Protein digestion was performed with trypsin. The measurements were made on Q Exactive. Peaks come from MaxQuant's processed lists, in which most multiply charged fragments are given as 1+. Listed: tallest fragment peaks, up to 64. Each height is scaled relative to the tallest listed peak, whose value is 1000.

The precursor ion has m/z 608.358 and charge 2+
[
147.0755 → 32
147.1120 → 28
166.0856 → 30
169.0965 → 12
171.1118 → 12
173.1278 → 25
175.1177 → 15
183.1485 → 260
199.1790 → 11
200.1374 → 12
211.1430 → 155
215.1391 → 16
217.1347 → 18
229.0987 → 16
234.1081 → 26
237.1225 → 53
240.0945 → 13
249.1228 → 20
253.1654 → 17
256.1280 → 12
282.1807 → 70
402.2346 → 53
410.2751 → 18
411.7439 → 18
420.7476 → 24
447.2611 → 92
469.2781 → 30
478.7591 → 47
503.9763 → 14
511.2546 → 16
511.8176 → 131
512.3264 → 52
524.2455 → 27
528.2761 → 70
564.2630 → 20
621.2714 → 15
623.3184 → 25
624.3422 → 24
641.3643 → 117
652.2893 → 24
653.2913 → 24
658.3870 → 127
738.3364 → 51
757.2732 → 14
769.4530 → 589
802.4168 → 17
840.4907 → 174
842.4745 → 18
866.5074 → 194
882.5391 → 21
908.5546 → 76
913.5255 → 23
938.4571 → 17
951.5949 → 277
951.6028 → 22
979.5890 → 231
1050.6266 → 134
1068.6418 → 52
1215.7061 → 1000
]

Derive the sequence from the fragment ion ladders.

With m/z 608.358 and charge 2+, the precursor has a neutral mass of 1214.701 Da.

From the C-terminus, the y series, with water plus one proton (19.018) as its origin:
y1 166.0856: +147.0678 = F
y2 237.1225: +71.0369 = A
y4 447.2611: +210.1386 = a gap that fits L/I + P (order open)
Gap between the last y ion and the whole peptide (MH+): 768.45 = a gap that this step does not resolve

b ions, from the N-terminus, starting at a proton (1.007):
b 528.2761: +527.2688 = a gap that this step does not resolve
b 641.3643: +113.0882 = L/I
b 769.4530: +128.0887 = K
b 866.5074: +97.0544 = P
b 979.5890: +113.0816 = L/I
b 1050.6266: +71.0376 = A
Going from the last b ion to the whole peptide (MH+ minus water): 147.07 = F

What the steps support is <527.2688>LKPLAF; they leave the rest open. Mass does not tell L from I, so L stands for either.

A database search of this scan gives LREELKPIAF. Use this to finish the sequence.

Gap 527.2688 -> LREE (527.270)
Calculated mass 1214.702 Da; observed 1214.701 Da.

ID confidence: 99%
Explained peaks: {"y1 +F": 166.09, "y2 +A": 237.12, "y4 +PI": 447.26, "b4": 528.28, "b5 +L": 641.36, "b6 +K": 769.45, "b7 +P": 866.51, "b8 +I": 979.59, "b9 +A": 1050.63, "b2-NH3": 253.17, "b4-NH3": 511.25, "a8": 951.59, "precursor": 1215.71, "int. PIA": 282.18, "int. KPIA": 410.28}